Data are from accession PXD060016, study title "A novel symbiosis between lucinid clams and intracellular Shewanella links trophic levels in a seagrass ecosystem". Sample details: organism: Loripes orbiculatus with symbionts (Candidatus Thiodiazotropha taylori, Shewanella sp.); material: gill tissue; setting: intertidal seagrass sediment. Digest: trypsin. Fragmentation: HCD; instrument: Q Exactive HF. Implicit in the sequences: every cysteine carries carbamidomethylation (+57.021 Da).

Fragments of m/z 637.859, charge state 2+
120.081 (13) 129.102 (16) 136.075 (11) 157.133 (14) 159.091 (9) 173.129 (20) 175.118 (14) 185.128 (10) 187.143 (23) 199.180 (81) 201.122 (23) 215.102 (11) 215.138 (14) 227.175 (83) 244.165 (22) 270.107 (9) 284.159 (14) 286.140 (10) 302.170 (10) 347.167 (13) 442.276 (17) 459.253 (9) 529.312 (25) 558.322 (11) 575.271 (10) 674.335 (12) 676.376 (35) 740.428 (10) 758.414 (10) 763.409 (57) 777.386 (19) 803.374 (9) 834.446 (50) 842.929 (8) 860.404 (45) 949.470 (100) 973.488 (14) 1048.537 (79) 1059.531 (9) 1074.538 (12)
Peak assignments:
| m/z | ion |
|---|---|
| 175.118 | y1+ +R |
| 442.276 | y4+ +PVA |
| 529.312 | y5+ +S |
| 676.376 | y6+ +F |
| 763.409 | y7+ +S |
| 834.446 | y8+ +A |
| 949.470 | y9+ +D |
| 1048.537 | y10+ +V |
| 227.175 | b2+ +LL |
| 199.180 | a2+ |
| 215.102 | int VD |
| 284.159 | int SPV |
| 286.140 | int VDA |
| 120.081 | immonium F |
Candidate: LLVDASFSPVAR, 99%
Mods: none
Calculated monoisotopic mass: 1273.7030 Da
Matched intensity: 61%
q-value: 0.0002
Residues the ladder does not order: P9-A11